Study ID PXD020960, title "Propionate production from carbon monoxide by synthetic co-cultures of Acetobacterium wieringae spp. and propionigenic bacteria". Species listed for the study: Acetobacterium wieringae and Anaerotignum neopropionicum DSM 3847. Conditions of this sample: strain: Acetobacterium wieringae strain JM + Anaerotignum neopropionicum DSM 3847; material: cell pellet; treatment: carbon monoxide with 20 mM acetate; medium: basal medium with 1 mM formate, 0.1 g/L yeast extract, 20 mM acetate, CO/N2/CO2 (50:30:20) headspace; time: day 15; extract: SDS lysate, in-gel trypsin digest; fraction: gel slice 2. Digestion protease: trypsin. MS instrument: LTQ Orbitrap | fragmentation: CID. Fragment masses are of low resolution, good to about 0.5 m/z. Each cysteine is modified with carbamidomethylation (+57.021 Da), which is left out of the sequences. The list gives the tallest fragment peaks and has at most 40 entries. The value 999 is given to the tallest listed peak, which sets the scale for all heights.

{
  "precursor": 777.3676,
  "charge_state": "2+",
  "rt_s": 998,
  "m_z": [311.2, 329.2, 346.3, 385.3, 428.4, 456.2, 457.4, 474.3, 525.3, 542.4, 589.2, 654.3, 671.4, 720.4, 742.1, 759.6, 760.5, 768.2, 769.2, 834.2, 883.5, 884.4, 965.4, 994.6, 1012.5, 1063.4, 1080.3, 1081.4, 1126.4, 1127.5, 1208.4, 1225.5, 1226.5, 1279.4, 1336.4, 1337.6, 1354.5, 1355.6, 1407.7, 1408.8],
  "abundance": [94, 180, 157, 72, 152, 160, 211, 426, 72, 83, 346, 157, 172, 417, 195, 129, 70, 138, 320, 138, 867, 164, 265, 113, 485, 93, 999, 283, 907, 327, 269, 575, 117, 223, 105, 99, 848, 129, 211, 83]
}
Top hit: AKEVNEYMDQAQK, 99%
Modifications: none; Theoretical neutral mass: 1552.7192 Da; Backbone bonds with an ion: 12 of 12; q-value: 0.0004; Order not fixed by the main ion series: none
Identified fragments: b3-18 (311.2); b3 (329.2); y3 (346.3); b4 (428.4); y4-18 (456.2); y4-17 (457.4); y4 (474.3); b5-17 (525.3); b5 (542.4); y5 (589.2); b6-17 (654.3); b6 (671.4); y6 (720.4); y12^2+ (742.1); precursor-18^2+ (768.2); b7 (834.2); y7 (883.5); y7 iso1 (884.4); b8 (965.4); y8-18 (994.6); y8 (1012.5); b9-17 (1063.4); b9 (1080.3); b9 iso1 (1081.4); y9 (1126.4); y9 iso1 (1127.5); b10 (1208.4); y10 (1225.5); y10 iso1 (1226.5); b11 (1279.4); y11 (1354.5); y11 iso1 (1355.6); b12 (1407.7); b12 iso1 (1408.8)